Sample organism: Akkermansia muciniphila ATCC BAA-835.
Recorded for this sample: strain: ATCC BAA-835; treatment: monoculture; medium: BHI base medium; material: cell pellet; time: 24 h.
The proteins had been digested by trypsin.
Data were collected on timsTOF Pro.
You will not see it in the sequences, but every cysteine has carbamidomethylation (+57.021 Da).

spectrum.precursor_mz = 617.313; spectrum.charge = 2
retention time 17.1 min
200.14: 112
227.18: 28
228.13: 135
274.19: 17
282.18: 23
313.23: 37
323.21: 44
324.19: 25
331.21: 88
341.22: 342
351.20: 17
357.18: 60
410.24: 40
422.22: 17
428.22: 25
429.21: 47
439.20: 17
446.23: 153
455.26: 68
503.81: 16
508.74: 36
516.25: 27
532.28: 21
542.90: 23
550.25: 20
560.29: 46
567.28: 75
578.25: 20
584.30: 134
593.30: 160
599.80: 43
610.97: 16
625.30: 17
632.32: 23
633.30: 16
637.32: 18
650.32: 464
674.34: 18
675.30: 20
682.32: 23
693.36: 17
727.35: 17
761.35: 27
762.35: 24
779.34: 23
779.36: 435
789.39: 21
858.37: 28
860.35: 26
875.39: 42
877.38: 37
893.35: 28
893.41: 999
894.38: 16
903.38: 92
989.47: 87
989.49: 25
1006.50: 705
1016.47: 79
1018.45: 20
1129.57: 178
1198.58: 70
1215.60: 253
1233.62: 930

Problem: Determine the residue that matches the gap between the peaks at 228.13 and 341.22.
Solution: Spacing 113.09 -> leucine or isoleucine (L/I), residue mass 113.08.

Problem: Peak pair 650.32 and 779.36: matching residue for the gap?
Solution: With a residue mass of 129.04, glutamate (E) matches the gap of 129.04.

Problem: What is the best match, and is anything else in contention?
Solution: NLLNEGFN[Deamidated]GVR
Certainty: 99%
Next best: n/a

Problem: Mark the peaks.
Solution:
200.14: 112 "a(2)"
227.18: 28 "unknown"
228.13: 135 "b(2)"
274.19: 17 "y(2)"
282.18: 23 "unknown"
313.23: 37 "a(3)"
323.21: 44 "b(3)-H2O"
324.19: 25 "b(3)-NH3"
331.21: 88 "y(3)"
341.22: 342 "b(3)"
351.20: 17 "unknown"
357.18: 60 "unknown"
410.24: 40 "unknown"
422.22: 17 "unknown"
428.22: 25 "y(4)-H2O"
429.21: 47 "y(4)-NH3"
439.20: 17 "unknown"
446.23: 153 "y(4)"
455.26: 68 "b(4)"
503.81: 16 "unknown"
508.74: 36 "unknown"
516.25: 27 "unknown"
532.28: 21 "unknown"
542.90: 23 "unknown"
550.25: 20 "unknown"
560.29: 46 "y(10)²⁺"
567.28: 75 "b(5)-NH3"
578.25: 20 "unknown"
584.30: 134 "b(5)"
593.30: 160 "y(5)"
599.80: 43 "unknown"
610.97: 16 "unknown"
625.30: 17 "unknown"
632.32: 23 "unknown"
633.30: 16 "y(6)-NH3"
637.32: 18 "unknown"
650.32: 464 "y(6)"
674.34: 18 "unknown"
675.30: 20 "unknown"
682.32: 23 "unknown"
693.36: 17 "unknown"
727.35: 17 "unknown"
761.35: 27 "y(7)-H2O"
762.35: 24 "y(7)-NH3"
779.34: 23 "unknown"
779.36: 435 "y(7)"
789.39: 21 "unknown"
858.37: 28 "unknown"
860.35: 26 "unknown"
875.39: 42 "y(8)-H2O"
877.38: 37 "unknown"
893.35: 28 "unknown"
893.41: 999 "y(8)"
894.38: 16 "unknown"
903.38: 92 "unknown"
989.47: 87 "y(9)-NH3"
989.49: 25 "unknown"
1006.50: 705 "y(9)"
1016.47: 79 "unknown"
1018.45: 20 "unknown"
1129.57: 178 "unknown"
1198.58: 70 "unknown"
1215.60: 253 "unknown"
1233.62: 930 "prec"

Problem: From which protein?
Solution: Anaerobic ribonucleoside-triphosphate reductase (Amuc_0862, B2UQG0), residues 182 to 192.